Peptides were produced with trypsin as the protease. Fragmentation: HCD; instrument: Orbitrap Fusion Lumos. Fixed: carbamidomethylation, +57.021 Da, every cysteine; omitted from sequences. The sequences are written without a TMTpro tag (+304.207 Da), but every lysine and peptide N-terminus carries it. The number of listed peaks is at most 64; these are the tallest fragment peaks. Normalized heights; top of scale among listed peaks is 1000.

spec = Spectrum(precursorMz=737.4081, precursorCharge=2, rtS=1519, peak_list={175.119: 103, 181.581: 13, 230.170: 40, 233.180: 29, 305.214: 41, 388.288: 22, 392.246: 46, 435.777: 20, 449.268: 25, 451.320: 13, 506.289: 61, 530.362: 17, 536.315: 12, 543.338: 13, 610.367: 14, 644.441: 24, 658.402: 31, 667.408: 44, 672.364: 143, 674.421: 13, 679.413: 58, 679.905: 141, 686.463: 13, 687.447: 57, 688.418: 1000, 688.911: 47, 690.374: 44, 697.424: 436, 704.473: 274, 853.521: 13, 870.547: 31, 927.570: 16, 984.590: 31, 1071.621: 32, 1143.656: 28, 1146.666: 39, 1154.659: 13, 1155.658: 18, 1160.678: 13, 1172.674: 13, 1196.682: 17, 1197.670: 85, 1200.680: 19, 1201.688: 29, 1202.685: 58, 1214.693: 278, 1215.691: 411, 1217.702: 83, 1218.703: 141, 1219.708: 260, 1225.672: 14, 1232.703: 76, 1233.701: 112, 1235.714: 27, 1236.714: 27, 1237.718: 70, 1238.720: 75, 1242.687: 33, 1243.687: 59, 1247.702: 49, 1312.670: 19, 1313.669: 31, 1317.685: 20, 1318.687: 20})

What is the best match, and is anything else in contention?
{"SGGPS(ph)PKR": "very high"}

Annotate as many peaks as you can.
688.418  p-H3PO4(2+)
704.473  y3
672.364  b5-H3PO4
175.119  y1
506.289  b3
687.447  y3-NH3
392.246  b1
305.214  tag ion
870.547  y5-H3PO4
984.590  y7-H3PO4
449.268  b2
435.777  y5-H3PO4(2+)
927.570  y6-H3PO4
686.463  y3-H2O

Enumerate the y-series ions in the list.
y1 and y3.

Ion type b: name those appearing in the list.
b1, b2 and b3.